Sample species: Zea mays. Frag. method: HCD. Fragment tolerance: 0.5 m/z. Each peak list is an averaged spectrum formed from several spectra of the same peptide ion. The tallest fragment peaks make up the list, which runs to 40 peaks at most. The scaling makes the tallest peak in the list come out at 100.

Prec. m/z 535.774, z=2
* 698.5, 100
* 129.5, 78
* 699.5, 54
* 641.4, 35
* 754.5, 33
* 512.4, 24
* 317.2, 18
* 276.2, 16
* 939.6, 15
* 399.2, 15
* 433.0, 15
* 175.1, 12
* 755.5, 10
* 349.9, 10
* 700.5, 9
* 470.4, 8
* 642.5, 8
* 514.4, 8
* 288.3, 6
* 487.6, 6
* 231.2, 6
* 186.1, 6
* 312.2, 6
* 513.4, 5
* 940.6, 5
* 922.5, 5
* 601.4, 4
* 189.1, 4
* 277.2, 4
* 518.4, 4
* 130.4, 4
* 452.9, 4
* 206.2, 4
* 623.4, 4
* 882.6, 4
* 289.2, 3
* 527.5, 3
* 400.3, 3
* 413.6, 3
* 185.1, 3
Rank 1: MGQLELSHR
Chance of being right: 99%
Next best: none close
Elemental formula: C44H75N15O14S
Calculated mass: 1069.5339 Da
Matched intensity: 40%
Residues whose order the peaks leave open: none
Assignments:
y1	175.1
b2	189.1
y2	312.2
b3	317.2
y3	399.2
y3 13C	400.3
y7-18^2	433.0
y8^2	470.4
y4	512.4
y4 13C	513.4
y5-18	623.4
y5	641.4
y5 13C	642.5
y6	754.5
y6 13C	755.5
y7	882.6
y8-17	922.5
y8	939.6
y8 13C	940.6